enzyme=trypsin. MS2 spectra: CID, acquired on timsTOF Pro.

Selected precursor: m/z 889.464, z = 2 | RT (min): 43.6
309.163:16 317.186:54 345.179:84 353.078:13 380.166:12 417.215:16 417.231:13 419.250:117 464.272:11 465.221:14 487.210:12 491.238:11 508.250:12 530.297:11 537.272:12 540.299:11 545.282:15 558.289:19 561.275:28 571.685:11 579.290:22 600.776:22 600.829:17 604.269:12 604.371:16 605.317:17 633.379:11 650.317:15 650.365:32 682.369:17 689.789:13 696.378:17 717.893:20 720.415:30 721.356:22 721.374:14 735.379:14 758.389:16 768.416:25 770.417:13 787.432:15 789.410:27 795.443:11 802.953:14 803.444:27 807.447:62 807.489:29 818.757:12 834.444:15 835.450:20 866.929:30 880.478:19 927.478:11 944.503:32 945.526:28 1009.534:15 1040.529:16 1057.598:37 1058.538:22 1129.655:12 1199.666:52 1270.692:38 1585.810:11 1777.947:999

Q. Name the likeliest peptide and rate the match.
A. SSAVYAAALHSSTIPFR
Chance of being right: 0.99
Also possible: n/a

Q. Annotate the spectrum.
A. [(1777.947, "p"), (419.250, "y3"), (345.179, "b4"), (807.447, "y7"), (317.186, "a4"), (1199.666, "y11"), (1270.692, "y12"), (1057.598, "y9"), (944.503, "y8"), (720.415, "y6"), (561.275, "b6-H2O"), (579.290, "b6"), (721.356, "b8"), (1058.538, "b11"), (880.478, "p-H2O²⁺"), (1040.529, "b11-H2O"), (650.317, "b7"), (834.444, "b9"), (508.250, "b5"), (927.478, "y8-NH3"), (1585.810, "b16-H2O"), (633.379, "y5")]